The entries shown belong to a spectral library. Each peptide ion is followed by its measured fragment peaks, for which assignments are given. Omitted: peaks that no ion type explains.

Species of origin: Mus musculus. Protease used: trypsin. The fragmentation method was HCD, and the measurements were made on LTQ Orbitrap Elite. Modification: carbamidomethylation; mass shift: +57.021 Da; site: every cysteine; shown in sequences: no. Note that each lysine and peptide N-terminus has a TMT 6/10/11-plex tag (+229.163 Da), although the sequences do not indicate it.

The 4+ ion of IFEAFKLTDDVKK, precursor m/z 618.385
120.08 160 Imm-F
230.17 999 intact tag
315.26 153 a(1)
343.25 176 b(1)
376.28 205 y(1)
416.81 199 y(3)(2+)
474.32 112 y(4)(2+)
490.32 62 b(2)
597.87 54 b(6)(2+)
690.40 89 b(4)
710.09 80 y(12)(3+)
762.45 74 b(9)(2+)
819.96 99 b(10)(2+)
837.47 74 b(5)
How sure: 99%